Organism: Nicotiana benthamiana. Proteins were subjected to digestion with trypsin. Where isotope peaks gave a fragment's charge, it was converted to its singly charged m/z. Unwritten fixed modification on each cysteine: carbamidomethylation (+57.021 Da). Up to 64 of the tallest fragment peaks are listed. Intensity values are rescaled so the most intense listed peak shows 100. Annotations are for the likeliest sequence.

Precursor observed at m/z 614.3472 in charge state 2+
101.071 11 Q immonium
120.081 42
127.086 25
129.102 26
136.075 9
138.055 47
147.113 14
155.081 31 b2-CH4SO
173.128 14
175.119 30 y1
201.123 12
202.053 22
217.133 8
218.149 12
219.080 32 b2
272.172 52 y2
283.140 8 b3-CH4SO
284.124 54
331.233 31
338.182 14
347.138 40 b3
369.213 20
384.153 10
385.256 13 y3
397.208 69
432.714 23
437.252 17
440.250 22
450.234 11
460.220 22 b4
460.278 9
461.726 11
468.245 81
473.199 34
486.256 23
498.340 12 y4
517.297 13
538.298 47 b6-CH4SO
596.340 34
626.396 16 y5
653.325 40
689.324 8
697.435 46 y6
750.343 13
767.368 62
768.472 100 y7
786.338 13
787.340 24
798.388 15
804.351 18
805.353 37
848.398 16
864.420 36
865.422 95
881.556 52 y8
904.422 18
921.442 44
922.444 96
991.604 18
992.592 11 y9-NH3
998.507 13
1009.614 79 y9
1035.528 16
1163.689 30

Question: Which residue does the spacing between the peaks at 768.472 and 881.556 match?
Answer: The difference is 113.084, which corresponds to leucine or isoleucine (L/I), residue mass 113.084.

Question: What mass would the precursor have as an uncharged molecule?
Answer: The calculation (m/z − 1.00728) × 2 returns 1226.680 Da.

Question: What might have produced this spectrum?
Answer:
- AM[Oxidation]QLAAQLIPR - confident

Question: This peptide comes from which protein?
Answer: Apoptosis inhibitor 5-like isoform X1 (LOC104229394, A0A1U7WP33, Nicotiana sylvestris), residues 54 to 64 (other genes whose proteins hold it: 2).

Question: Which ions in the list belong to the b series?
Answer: b2, b3 and b4.

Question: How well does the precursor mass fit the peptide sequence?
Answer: Calculated m/z 614.3475 implies an error of -0.6 ppm.

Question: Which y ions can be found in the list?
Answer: y1, y2, y3, y4, y5, y6, y7, y8 and y9.